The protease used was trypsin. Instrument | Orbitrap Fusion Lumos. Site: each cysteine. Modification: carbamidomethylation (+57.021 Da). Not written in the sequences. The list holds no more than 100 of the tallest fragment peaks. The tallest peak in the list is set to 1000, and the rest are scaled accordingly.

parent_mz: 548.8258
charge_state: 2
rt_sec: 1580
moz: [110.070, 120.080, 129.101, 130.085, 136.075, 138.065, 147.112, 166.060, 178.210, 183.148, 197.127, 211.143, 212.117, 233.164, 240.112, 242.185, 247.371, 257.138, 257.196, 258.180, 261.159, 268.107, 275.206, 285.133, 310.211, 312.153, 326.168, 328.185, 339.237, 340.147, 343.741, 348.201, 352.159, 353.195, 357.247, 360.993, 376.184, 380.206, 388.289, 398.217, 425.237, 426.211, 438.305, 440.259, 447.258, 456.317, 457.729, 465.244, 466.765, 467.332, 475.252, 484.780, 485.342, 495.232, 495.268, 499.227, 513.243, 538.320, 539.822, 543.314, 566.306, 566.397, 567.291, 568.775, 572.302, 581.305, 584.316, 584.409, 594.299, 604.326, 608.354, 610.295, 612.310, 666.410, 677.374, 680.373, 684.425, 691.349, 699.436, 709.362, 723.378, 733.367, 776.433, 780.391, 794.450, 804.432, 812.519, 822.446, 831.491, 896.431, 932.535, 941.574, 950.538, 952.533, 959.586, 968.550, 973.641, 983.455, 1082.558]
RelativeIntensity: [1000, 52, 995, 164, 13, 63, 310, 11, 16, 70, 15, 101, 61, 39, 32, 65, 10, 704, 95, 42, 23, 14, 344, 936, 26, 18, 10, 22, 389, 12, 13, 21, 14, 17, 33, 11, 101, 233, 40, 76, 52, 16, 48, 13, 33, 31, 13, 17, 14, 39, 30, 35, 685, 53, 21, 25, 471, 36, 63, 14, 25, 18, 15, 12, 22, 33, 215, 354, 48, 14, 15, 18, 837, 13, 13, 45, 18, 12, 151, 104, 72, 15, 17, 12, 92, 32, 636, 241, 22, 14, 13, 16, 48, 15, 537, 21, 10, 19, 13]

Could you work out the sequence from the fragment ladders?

Precursor m/z 548.8258 at 2+ works out to 1095.637 Da neutral mass.

From a start of water plus a proton (19.018), the y ions read from the C-terminal end:
y1 147.112: +128.094 = K
y2 275.206: +128.094 = K
y3 388.289: +113.083 = L/I
y4 485.342: +97.053 = P
y5 584.409: +99.067 = V
y6 699.436: +115.027 = D
y7 812.519: +113.083 = L/I
y8 959.586: +147.067 = F
Remainder from the last y ion to MH+: 137.06 = H

Reading from the N-terminal end, the b series starts at a proton (1.007):
b2 285.133: +284.126 = maybe F + H; order not shown
b3 398.217: +113.084 = L/I
b4 513.243: +115.026 = D
b5 612.310: +99.067 = V
b6 709.362: +97.052 = P
b7 822.446: +113.084 = L/I
b8 950.538: +128.092 = K
From the final b ion to the whole peptide (MH+ minus water): 128.10 = K

The assignment is HFLDVPLKK, and calculation gives its mass as 1095.644 Da. Note that the steps do not separate L from I.

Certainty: 0.99
Annotated peaks: 110.070 [H immonium], 120.080 [F immonium], 129.101 [y1-H2O], 130.085 [y1-NH3], 147.112 [y1], 183.148 [PL-CO internal], 197.127 [VP internal], 211.143 [PL internal], 233.164 [FL-CO internal], 242.185 [LK internal], 257.138 [a2], 257.196 [y2-H2O], 258.180 [y2-NH3], 261.159 [FL internal], 275.206 [y2], 285.133 [b2], 310.211 [VPL internal], 312.153 [DVP internal], 328.185 [LDV internal], 339.237 [PLK internal], 376.184 [FLD internal], 380.206 [b3-H2O], 388.289 [y3], 398.217 [b3], 425.237 [LDVP internal], 438.305 [VPLK internal], 466.765 [b8-H2O(2+)], 467.332 [y4-H2O], 475.252 [FLDV internal], 485.342 [y4], 495.232 [b4-H2O], 513.243 [b4], 539.822 [prec-H2O(2+)], 584.316 [a5], 584.409 [y5], 594.299 [b5-H2O], 612.310 [b5], 691.349 [b6-H2O], 699.436 [y6], 709.362 [b6], 794.450 [a7], 804.432 [b7-H2O], 812.519 [y7], 822.446 [b7], 932.535 [b8-H2O], 941.574 [y8-H2O], 950.538 [b8], 959.586 [y8]